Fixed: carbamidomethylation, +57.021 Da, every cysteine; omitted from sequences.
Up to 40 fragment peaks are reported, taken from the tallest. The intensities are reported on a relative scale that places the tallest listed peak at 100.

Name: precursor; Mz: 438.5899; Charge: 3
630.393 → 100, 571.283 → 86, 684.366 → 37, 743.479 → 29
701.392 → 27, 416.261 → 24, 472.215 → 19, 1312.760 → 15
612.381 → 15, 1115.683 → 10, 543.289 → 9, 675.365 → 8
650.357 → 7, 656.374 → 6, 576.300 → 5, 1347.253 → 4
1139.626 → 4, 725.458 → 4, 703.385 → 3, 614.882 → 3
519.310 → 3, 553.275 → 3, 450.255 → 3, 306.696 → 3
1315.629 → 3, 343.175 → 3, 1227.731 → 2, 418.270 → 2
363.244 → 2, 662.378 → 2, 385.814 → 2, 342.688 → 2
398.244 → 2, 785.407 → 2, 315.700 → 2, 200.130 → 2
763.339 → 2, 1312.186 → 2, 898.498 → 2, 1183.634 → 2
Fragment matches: y3 +QLR = 416.261, y4 +K(+86.04) = 630.393, y4 2+ = 315.700, y5 +I = 743.479, b3 +ARD = 343.175, b4 +E = 472.215, b5 +V = 571.283, b6 +I = 684.366, b6 2+ = 342.688, b7 +K(+86.04) = 898.498, y4-H2O = 612.381, b5-H2O = 553.275, a5 = 543.289, a6 = 656.374
Possible peptides: {"ARDEVIK(+86.04)QLR": "fairly confident, 90%"}
Molecular formula: C56H100N18O18
Precursor mass error: +1.2 ppm
Explained intensity: 73%
Bonds covered: 5 of 9
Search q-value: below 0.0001
Protein's organism: Mus musculus
Measured neutral mass: 1312.748 Da
Order not shown by the fragments: A1-D3, Q8-R10

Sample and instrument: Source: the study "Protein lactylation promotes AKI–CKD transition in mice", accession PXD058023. organism=Mus musculus. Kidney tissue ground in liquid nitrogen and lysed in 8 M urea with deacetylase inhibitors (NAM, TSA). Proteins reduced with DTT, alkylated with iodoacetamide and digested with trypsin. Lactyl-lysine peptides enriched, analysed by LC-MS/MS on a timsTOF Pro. Sample conditions: material: kidney. Proteolytic enzyme: trypsin. Source instrument: timsTOF Pro. The software merged each recognised isotope cluster into one peak at charge 1.